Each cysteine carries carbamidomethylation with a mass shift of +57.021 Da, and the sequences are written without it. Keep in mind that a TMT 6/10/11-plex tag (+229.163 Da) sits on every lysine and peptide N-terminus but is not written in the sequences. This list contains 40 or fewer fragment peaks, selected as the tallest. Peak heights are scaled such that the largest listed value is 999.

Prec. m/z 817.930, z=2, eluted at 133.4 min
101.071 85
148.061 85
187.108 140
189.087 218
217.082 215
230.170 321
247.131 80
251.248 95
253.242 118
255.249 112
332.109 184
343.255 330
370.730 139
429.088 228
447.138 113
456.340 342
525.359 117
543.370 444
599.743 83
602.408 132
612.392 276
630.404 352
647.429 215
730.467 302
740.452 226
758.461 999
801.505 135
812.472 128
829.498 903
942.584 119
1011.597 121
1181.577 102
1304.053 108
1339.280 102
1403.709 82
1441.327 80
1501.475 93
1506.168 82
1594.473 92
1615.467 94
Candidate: IISSQALSEDDVE
Probability: 90%
Mods: only the fixed ones | Molecular formula: C66[13C]4H116N15[15N]O28 | Intensity explained: 76% | Bonds covered: 9 of 12 | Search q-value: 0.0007 | Organism: Cyprinodon variegatus | Neutral mass: 1633.845 Da | Order not fixed by the main ion series: S8-D11
Fragment ions:
101.071 85 Imm-Q
148.061 85 y1
187.108 140 unassigned
189.087 218 SE-28 internal
217.082 215 SE internal
230.170 321 tag ion
247.131 80 y2
251.248 95 unassigned
253.242 118 unassigned
255.249 112 unassigned
332.109 184 SED internal
343.255 330 b1
370.730 139 unassigned
429.088 228 unassigned
447.138 113 SEDD internal
456.340 342 b2
525.359 117 b3-18
543.370 444 b3
599.743 83 unassigned
602.408 132 a4
612.392 276 b4-18
630.404 352 b4
647.429 215 unassigned
730.467 302 a5
740.452 226 b5-18
758.461 999 b5
801.505 135 a6
812.472 128 b6-17
829.498 903 b6
942.584 119 b7
1011.597 121 b8-18
1181.577 102 unassigned
1304.053 108 unassigned
1339.280 102 unassigned
1403.709 82 unassigned
1441.327 80 unassigned
1501.475 93 unassigned
1506.168 82 unassigned
1594.473 92 unassigned
1615.467 94 unassigned

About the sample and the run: The sample was obtained from Cyprinodon variegatus. Experimental condition: run type: fraction series; material: liver; sex: male; TMT mix: 5 ethinyl estradiol 100 ng/L pools and 5 solvent control (DMSO) pools; time: 7 days exposure. The proteins underwent trypsin digestion. Acquired on LTQ Orbitrap Elite.